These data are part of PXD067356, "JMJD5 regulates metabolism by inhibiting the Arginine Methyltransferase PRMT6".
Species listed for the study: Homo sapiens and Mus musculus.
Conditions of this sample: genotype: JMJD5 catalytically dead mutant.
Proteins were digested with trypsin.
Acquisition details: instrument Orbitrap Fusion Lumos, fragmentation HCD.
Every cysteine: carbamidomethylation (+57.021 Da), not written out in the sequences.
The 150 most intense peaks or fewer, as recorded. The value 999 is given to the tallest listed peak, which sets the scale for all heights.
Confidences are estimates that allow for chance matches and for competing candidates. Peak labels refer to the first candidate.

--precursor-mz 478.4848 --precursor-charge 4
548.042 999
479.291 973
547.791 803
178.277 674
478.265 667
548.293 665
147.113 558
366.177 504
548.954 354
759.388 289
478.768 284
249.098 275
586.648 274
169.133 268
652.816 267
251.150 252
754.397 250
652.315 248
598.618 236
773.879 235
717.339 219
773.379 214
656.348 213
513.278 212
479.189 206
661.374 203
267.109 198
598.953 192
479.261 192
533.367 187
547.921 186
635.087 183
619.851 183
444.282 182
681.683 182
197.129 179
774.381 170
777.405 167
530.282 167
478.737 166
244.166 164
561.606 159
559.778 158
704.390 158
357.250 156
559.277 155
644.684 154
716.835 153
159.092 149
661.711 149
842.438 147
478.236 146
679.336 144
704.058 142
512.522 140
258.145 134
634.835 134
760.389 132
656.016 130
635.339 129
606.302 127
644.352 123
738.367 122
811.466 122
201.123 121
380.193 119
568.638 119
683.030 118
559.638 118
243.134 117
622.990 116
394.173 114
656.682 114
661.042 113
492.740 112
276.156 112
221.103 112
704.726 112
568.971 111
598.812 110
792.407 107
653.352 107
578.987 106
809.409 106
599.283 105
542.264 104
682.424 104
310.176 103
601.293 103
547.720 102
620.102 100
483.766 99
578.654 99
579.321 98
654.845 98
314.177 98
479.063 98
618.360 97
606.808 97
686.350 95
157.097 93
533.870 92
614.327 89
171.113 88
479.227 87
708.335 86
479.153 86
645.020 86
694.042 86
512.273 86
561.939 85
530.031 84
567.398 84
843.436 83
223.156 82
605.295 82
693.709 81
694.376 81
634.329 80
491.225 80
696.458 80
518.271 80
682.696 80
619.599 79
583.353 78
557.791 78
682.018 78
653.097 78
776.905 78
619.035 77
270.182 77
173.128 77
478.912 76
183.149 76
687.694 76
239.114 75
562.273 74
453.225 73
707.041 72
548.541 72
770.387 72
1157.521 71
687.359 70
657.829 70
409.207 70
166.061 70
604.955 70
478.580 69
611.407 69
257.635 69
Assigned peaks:
147.113	y1 +K
276.156	y2 +E
559.277	y8^2+
652.315	y9^2+ +W
716.835	y10^2+ +E
773.379	y11^2+ +I
561.606	y12^3+ +H
366.177	b3 +VEH
606.302	b9^2+
258.145	y2-H2O
201.123	a2
159.092	imm(W)
559.778	y8^2+ isotope
561.939	y12^3+ isotope
562.273	y12^3+ 2nd isotope
606.808	b9^2+ isotope
652.816	y9^2+ isotope
717.339	y10^2+ isotope
773.879	y11^2+ isotope
774.381	y11^2+ 2nd isotope
Assignment: VEHIEWFRNYFNEK (near certain, 99%)
PTMs: none
Calculated monoisotopic mass: 1909.9111 Da
Precursor error: -0.5 ppm
Cleavages seen: 8 of 13
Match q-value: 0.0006
Order not fixed by the main ion series: V1-E2, F7-N9, Y10-N12